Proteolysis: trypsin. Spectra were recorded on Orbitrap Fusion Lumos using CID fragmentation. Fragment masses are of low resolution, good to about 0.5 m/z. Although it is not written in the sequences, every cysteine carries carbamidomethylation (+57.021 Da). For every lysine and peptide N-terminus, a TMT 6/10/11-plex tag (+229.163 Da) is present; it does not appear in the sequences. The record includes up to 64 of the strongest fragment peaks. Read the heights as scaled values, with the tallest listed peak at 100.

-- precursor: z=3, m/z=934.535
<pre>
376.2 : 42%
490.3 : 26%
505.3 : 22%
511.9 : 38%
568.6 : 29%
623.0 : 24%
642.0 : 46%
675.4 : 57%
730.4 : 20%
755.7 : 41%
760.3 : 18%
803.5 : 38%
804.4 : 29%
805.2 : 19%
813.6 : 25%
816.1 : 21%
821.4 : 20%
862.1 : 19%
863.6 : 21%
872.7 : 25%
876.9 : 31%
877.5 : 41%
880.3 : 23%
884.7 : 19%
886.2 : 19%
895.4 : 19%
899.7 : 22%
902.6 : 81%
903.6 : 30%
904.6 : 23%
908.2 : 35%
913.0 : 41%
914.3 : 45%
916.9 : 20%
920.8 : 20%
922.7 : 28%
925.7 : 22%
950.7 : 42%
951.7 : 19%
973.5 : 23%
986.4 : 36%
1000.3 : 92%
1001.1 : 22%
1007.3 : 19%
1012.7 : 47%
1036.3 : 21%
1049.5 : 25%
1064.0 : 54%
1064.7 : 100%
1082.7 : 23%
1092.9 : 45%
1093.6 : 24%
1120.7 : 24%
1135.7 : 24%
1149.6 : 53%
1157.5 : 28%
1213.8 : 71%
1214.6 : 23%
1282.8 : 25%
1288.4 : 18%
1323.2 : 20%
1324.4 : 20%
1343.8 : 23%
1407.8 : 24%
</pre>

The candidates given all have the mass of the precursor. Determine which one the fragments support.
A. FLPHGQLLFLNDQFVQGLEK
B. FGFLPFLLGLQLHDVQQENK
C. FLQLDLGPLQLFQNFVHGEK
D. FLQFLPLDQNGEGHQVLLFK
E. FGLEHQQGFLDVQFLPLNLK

Chosen: A (FLPHGQLLFLNDQFVQGLEK).

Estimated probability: 99%
Assigned peaks: 376.2: y1, 505.3: y2, 675.4: y4, 803.5: y5, 902.6: y6, 1049.5: y7, 490.3: b2, 511.9: b7^2+, 1135.7: b8, 568.6: b8^2+, 1282.8: b9, 642.0: b9^2+, 755.7: b11^2+, 876.9: b13^2+, 950.7: b14^2+, 1000.3: b15^2+, 1064.0: b16^2+, 1092.9: b17^2+, 1149.6: b18^2+, 903.6: y6 isotope